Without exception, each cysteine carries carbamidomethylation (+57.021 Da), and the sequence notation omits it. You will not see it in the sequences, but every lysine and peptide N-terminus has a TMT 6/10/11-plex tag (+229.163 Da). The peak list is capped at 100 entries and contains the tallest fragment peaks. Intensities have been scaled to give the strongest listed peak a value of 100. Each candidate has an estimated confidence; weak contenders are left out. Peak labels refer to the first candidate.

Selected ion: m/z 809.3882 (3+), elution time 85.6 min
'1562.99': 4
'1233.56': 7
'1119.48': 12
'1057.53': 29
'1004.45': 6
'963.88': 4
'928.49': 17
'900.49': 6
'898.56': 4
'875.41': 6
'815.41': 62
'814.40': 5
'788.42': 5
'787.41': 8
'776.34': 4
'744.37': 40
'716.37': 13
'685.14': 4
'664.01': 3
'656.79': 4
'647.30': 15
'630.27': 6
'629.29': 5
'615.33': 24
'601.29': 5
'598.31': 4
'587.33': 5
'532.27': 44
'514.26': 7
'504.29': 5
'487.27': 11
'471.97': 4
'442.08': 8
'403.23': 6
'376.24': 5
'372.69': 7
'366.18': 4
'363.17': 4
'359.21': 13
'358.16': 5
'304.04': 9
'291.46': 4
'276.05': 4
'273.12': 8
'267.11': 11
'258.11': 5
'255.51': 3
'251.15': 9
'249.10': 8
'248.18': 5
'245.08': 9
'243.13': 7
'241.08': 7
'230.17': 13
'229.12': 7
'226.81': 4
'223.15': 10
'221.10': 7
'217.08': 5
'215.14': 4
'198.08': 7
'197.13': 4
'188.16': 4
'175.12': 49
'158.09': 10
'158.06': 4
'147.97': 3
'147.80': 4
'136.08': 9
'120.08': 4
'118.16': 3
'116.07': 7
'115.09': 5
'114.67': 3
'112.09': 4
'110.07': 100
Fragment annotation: 110.07 -> imm. H; 112.09 -> imm. R-NH3; 158.09 -> y1-NH3; 175.12 -> y1; 215.14 -> internal IE-CO; 217.08 -> internal DE-CO; 223.15 -> internal HI-CO; 229.12 -> internal ID; 230.17 -> whole tag; 243.13 -> internal IE; 245.08 -> internal DE; 249.10 -> internal EH-H2O; 251.15 -> internal HI; 258.11 -> internal QE; 267.11 -> internal EH; 273.12 -> y2-NH3; 358.16 -> internal IDE; 359.21 -> b1; 366.18 -> internal HID; 403.23 -> y3; 487.27 -> b2; 514.26 -> y4-H2O; 532.27 -> y4; 587.33 -> a3; 598.31 -> b3-NH3; 615.33 -> b3; 629.29 -> y5-H2O; 630.27 -> y5-NH3; 647.30 -> y5; 716.37 -> a4; 744.37 -> b4; 776.34 -> y6; 787.41 -> a5; 815.41 -> b5; 875.41 -> y7; 900.49 -> a6; 928.49 -> b6; 1004.45 -> y8; 1057.53 -> b7; 1119.48 -> y9
Call: EQQEAIEHIDEVQ(deam)N(deam)EIDR
Certainty: high, 99%
Next best: nothing close
Modifications: deamidation on Q13 and deamidation on N14 | Elemental formula: C98[13C]4H161N26[15N]O41 | Calculated mass: 2425.1448 Da | Matched intensity: 77% | Residues the ladder does not order: H8-I9, I16-D17

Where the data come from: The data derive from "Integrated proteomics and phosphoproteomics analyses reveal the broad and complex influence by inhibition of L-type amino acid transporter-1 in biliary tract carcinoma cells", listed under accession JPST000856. Origin (species): Homo sapiens. Experimental condition: strain: KKU-100; material: biliary tract cancer cells; extract: whole proteome. Protease used: trypsin. Acquired on Q Exactive.